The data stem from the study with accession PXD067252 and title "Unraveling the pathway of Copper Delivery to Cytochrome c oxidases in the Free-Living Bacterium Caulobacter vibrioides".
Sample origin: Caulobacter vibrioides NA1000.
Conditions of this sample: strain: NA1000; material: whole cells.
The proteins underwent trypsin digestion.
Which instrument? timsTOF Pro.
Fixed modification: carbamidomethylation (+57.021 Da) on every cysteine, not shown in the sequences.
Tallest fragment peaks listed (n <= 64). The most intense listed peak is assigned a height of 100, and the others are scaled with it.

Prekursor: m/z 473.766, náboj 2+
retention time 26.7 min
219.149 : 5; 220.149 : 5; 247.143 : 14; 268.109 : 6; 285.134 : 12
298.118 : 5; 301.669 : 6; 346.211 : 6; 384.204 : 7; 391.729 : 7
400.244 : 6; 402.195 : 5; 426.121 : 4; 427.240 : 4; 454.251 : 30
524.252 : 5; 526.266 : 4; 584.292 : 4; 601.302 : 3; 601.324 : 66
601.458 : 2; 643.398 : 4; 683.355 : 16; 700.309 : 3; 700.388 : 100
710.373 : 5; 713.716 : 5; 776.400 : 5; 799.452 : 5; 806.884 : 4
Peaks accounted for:
454.251 y4
601.324 y5 +F
700.388 y6 +V
799.452 y7 +V
247.143 b2 +FV
346.211 b3 +V
584.292 y5-NH3
219.149 a2
285.134 int FH
384.204 int VFH
Best hit: FVVFHAAR
Probability: 99%
Runners-up: none in contention
Matched intensity: 70% | Protein match: DUF2239 domain-containing protein (CCNA_02103, A0A0H3C9I6) | Position in protein: 5-12 | Observed mass: 945.517 Da